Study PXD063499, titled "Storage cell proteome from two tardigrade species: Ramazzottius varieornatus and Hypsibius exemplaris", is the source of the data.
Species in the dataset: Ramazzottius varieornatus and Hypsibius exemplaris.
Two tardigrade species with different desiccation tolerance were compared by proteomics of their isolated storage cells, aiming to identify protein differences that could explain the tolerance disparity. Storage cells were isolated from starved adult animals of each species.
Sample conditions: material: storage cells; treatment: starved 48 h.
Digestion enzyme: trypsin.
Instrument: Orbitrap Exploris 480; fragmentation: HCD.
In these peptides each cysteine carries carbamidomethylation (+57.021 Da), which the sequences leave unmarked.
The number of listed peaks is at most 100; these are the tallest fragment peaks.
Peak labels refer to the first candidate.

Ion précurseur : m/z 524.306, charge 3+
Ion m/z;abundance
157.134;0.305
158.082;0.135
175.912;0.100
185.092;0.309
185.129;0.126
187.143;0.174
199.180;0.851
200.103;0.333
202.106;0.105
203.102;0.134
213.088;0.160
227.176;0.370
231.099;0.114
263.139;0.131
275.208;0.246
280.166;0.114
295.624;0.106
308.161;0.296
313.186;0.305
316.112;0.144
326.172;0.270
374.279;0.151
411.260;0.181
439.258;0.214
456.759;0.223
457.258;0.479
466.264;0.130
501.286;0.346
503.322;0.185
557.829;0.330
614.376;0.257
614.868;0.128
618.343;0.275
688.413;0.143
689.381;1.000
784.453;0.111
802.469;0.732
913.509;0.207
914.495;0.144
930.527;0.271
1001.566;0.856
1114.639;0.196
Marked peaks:
157.134 int(IA-CO)
185.129 int(IA)
199.180 int(LI-CO)
200.103 int(AQ)
203.102 a2
213.088 b2-H2O
227.176 int(LI)
231.099 b2
275.208 y2
313.186 int(IAQ)
316.112 int(ADE)
326.172 b3-H2O
374.279 y3
439.258 b4-H2O
456.759 y8-H2O++
457.258 b4
501.286 y9++
503.322 y4
557.829 y10++
614.376 y11++
618.343 y5
689.381 y6
784.453 y7-H2O
802.469 y7
913.509 y8-NH3
930.527 y8
1001.566 y9
1114.639 y10
Best match: ETLIIAQIADEVKK
How sure: 0.99
Mods: none; Theoretical neutral mass: 1569.8978 Da; Share of listed intensity explained: 81%; Backbone bonds with an ion: 11 of 13; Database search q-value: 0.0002; Protein match: Trans-1,2-dihydrobenzene-1,2-diol dehydrogenase (RvY_13094-1, A0A1D1VLS7); Residues: 311-324; Protein's organism: Ramazzottius varieornatus